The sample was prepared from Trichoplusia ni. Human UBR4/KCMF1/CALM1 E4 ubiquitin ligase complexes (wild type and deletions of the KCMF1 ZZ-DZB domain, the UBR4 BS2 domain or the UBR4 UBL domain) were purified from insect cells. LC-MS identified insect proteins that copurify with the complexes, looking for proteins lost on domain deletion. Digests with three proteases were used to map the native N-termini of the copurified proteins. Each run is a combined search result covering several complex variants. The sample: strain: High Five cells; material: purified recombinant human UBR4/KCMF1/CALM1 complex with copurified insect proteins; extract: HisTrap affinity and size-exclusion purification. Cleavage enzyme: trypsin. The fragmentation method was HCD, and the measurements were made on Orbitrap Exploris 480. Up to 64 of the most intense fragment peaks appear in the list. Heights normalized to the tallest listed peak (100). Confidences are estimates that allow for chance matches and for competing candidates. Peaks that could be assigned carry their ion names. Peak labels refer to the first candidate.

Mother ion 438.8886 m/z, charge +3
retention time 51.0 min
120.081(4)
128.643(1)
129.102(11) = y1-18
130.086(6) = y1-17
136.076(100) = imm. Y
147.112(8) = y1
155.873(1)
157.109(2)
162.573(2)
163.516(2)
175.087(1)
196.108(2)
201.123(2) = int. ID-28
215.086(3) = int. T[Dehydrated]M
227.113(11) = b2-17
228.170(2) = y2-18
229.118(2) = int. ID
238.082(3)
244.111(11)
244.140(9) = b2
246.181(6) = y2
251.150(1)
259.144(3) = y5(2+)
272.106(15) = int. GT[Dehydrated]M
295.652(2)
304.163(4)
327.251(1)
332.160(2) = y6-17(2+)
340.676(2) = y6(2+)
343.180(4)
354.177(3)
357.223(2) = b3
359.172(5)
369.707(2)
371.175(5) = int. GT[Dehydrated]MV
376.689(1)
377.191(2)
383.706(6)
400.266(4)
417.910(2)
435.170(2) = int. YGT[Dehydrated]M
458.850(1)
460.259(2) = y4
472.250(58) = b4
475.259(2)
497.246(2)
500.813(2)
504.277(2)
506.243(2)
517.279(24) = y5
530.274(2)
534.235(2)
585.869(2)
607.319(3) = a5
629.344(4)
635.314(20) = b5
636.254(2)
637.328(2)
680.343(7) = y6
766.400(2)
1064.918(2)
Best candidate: SRIDYYGT[Dehydrated]MVK [very likely, 90%]
PTMs: dehydration on T8 | Molecular formula: C59H91N15O17S | Bonds covered: 8 of 10 | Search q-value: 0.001 | Protein's organism: Trichoplusia ni | Precursor neutral mass: 1313.644 Da